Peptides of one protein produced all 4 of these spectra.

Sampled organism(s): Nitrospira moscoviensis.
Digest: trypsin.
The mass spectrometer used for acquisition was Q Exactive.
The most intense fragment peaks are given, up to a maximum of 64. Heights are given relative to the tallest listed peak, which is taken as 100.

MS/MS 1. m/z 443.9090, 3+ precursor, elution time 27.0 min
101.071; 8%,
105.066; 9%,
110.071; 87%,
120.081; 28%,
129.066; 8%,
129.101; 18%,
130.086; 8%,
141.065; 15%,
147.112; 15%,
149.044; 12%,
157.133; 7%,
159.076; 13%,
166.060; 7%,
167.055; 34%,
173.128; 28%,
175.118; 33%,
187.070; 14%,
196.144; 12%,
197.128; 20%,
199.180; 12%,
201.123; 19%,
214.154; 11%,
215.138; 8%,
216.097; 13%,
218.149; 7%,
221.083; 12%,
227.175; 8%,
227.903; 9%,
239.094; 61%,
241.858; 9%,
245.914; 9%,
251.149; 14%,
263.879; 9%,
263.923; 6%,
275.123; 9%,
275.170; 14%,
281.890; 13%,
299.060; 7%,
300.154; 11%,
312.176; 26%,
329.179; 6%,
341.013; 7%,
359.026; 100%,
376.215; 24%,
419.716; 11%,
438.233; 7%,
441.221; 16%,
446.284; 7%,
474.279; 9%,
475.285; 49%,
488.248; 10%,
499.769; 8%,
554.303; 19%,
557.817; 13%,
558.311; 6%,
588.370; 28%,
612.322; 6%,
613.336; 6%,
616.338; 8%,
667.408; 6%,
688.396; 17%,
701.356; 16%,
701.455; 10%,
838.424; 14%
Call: QILHHFIEHR (prob. 99%)
Marked peaks:
175.12 → y1 +R
312.18 → y2 +H
441.22 → y3 +E
554.30 → y4 +I
838.42 → y6 +HF
419.72 → y6^2
488.25 → y7^2 +H
474.28 → b4-18
612.32 → b5-17
101.07 → a1
214.15 → a2
438.23 → p-17^3
110.07 → imm(H)
120.08 → imm(F)

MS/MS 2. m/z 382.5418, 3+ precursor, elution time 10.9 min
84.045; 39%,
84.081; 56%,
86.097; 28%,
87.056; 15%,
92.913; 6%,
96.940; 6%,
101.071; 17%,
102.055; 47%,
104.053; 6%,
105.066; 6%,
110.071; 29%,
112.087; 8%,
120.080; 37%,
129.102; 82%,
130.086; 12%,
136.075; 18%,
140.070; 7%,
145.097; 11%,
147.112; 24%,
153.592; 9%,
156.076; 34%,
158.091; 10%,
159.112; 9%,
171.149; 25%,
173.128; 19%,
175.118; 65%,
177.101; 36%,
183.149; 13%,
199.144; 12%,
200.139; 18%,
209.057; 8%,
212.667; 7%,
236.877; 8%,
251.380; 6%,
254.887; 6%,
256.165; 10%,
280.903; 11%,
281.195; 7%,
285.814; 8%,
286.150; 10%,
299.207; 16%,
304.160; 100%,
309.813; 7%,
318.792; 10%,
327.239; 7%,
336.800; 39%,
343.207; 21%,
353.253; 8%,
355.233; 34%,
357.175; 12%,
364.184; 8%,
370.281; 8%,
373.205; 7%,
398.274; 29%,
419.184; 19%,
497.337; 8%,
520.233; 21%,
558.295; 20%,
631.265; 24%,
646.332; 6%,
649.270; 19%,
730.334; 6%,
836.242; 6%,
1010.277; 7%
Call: AKVVVETDER (prob. 99%)
Marked peaks:
175.12 → y1 +R
304.16 → y2 +E
419.18 → y3 +D
520.23 → y4 +T
649.27 → y5 +E
200.14 → b2 +AK
299.21 → b3 +V
398.27 → b4 +V
497.34 → b5 +V
158.09 → y1-17
286.15 → y2-18
631.27 → y5-18
730.33 → y6-18
281.20 → b3-18
370.28 → a4
327.24 → KVV internal
84.05 → imm(E-18)
84.08 → imm(K-17)
102.06 → imm(E)
112.09 → imm(R-17)

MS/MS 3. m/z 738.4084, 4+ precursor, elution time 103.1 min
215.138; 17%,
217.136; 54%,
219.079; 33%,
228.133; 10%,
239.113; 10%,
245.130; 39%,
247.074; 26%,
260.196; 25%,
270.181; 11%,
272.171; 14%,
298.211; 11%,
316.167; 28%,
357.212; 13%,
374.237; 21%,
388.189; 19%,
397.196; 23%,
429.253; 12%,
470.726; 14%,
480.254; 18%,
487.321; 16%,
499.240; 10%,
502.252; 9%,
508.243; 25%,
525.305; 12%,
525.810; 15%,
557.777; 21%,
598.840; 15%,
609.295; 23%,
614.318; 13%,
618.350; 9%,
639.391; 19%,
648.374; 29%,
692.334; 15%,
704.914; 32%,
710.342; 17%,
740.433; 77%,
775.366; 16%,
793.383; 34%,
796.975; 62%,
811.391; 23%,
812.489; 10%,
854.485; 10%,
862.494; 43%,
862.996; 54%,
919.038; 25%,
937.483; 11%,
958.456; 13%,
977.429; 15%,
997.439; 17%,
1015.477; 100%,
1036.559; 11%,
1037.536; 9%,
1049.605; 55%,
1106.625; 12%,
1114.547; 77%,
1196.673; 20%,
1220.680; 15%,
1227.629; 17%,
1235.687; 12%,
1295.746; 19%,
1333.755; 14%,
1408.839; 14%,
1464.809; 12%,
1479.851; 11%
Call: HTQLETTFGVIMLALVNNRPEVLNLK (prob. 99%)
Marked peaks:
260.20 → y2 +LK
374.24 → y3 +N
487.32 → y4 +L
812.49 → y7 +PEV
1196.67 → y10 +NNR
598.84 → y10^2
1295.75 → y11 +V
648.37 → y11^2
704.91 → y12^2 +L
1479.85 → y13 +A
740.43 → y13^2
796.98 → y14^2 +L
862.49 → y15^2 +M
919.04 → y16^2 +I
239.11 → b2 +HT
480.25 → b4 +QL
609.30 → b5 +E
710.34 → b6 +T
811.39 → b7 +T
958.46 → b8 +F
1015.48 → b9 +G
508.24 → b9^2
1114.55 → b10 +V
557.78 → b10^2
1227.63 → b11 +I
614.32 → b11^2
357.21 → y3-17
692.33 → b6-18
793.38 → b7-18
397.20 → b7-18^2
470.73 → b8-18^2
499.24 → b9-18^2
217.14 → IM-28 internal
228.13 → LN internal
245.13 → IM internal
270.18 → GVI internal
298.21 → LAL internal
316.17 → MLA internal
429.25 → IMLA internal
863.00 → y15^2+i
Probable co-eluting peptide: DMLDAAGVGFWPVVDHLTLR, charge 3, m/z 738.04; its peaks: b2 247.07, y5 639.39, b10 977.43, y9 1049.61, y10 1235.69

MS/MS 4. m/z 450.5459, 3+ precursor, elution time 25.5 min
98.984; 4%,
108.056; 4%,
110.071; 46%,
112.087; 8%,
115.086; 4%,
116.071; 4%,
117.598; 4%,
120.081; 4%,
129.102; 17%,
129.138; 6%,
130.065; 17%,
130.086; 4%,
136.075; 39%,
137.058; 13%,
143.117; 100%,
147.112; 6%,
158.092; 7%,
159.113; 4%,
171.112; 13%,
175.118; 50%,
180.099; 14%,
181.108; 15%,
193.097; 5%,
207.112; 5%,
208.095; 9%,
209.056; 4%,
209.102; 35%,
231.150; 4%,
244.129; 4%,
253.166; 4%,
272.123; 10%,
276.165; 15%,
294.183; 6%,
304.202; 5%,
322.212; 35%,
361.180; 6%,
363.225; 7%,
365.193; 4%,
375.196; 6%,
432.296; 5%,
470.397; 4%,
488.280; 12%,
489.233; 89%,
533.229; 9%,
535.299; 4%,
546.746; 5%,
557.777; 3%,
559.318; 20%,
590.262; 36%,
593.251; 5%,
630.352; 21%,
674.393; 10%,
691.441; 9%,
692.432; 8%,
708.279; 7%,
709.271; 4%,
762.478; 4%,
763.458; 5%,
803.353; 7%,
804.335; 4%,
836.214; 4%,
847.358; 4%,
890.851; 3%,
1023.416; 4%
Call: GISDLRDESSDR (prob. 99%)
Marked peaks:
175.12 → y1 +R
593.25 → y5
708.28 → y6 +D
489.23 → y8^2 +LR
546.75 → y9^2 +D
590.26 → y10^2 +S
171.11 → b2 +GI
158.09 → y1-17
847.36 → y7-17
143.12 → a2
112.09 → imm(R-17)
Probable co-eluting peptide: AHVGIGYDGDADR, charge 3, m/z 449.21; its peaks: b2 209.10, y3 361.18, b4 365.19, y5 533.23, b6 535.30

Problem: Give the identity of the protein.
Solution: DNA gyrase subunit A (gyrA, A0A0K2G694).

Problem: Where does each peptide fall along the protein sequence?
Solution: AKVVVETDER (243-252), GISDLRDESSDR (287-298), HTQLETTFGVIMLALVNNRPEVLNLK (323-348), QILHHFIEHR (349-358).

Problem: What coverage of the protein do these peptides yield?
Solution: 7% (58 of 824 residues).